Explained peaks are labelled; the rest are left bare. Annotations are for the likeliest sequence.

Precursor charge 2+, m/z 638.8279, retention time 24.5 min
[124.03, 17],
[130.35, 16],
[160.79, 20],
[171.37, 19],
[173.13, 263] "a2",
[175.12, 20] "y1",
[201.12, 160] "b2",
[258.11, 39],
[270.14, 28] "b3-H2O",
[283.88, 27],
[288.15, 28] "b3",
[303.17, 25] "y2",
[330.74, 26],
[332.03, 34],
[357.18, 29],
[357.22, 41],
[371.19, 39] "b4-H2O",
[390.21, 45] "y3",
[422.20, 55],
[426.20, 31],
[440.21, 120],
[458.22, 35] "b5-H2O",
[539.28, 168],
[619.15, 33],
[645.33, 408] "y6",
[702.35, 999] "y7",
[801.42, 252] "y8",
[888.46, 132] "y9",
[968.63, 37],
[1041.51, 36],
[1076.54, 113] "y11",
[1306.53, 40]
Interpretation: SISTSVGPSASQR, probability 99%
Formula: C51H89N17O21
Error: -0.5 ppm
Matched intensity: 76%
Species: Homo sapiens
Precursor neutral mass: 1275.641 Da

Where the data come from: The sample originates from Homo sapiens. Fragmentation was carried out by HCD.